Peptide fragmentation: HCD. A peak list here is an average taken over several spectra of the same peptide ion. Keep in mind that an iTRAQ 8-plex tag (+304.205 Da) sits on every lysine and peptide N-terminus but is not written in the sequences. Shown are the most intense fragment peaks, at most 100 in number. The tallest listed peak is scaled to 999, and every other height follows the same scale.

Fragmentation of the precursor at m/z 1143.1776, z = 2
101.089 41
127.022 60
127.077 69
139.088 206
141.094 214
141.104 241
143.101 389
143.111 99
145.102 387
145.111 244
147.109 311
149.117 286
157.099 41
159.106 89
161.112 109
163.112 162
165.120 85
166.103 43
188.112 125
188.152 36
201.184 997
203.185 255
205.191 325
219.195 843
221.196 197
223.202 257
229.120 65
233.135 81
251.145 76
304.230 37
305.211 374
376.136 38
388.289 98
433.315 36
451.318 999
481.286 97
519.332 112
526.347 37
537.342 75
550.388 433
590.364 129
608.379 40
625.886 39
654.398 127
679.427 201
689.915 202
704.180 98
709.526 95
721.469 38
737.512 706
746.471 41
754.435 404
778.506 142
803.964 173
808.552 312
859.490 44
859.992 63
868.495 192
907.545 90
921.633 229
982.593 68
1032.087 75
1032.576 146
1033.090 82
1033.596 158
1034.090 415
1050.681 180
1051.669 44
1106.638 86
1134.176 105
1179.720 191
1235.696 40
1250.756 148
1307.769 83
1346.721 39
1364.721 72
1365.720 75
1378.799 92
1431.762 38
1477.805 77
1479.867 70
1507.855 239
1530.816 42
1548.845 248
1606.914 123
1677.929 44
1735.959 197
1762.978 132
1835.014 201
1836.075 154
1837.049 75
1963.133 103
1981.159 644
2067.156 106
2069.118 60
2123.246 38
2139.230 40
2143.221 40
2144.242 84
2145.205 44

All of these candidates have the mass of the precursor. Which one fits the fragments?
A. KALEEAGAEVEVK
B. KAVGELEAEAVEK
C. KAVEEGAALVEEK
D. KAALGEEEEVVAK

Select A (KALEEAGAEVEVK).

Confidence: 0.99
Ion assignments: y1 = 451.318; b1 = 737.512; y2 = 550.388; b9++ = 754.435; tag ion = 305.211; b2 = 808.552; y12 = 1548.845; b9 = 1507.855; b3 = 921.633; b8++ = 689.915; y3 = 679.427; b12 = 1835.014; b11 = 1735.959; b11++ = 868.495; b5 = 1179.720; b4 = 1050.681; b10++ = 803.964; b6 = 1250.756; y4 = 778.506; b7++ = 654.398; b10 = 1606.914; prec-H2O++ = 1134.176; y6-NH3++ = 481.286; a1 = 709.526; b8 = 1378.799; y5 = 907.545; y8 = 1106.638; b7 = 1307.769; y11 = 1477.805; y10 13C = 1365.720; y10 = 1364.721; a9 = 1479.867; b11-NH3++ = 859.992; b4 13C = 1051.669; b11-H2O++ = 859.490; y12-H2O = 1530.816; y9 = 1235.696; b6++ = 625.886; y10-H2O = 1346.721